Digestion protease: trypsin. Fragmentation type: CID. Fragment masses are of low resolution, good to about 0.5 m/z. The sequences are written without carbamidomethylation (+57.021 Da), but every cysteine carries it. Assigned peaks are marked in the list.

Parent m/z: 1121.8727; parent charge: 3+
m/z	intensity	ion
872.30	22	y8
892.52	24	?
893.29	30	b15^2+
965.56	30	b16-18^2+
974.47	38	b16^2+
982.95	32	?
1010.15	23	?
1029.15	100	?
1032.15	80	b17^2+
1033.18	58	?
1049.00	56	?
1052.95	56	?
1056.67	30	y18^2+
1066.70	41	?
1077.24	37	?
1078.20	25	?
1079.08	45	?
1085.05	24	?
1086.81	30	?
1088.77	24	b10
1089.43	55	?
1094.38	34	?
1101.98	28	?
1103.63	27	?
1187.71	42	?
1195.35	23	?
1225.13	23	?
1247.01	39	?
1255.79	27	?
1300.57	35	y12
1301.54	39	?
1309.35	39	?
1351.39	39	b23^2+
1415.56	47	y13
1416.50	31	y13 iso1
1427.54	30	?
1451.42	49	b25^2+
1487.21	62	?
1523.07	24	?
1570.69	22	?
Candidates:
#1 IEVEQALAHPYLEQYYDPSDEPIAEAPFK picked at isotope +1 (prob. 40%)
#2 IEVEQALAHPYLEQ[Deamidated]YYDPSDEPIAEAPFK (prob. 20%)
#3 IEVEQ[Deamidated]ALAHPYLEQYYDPSDEPIAEAPFK (prob. 10%)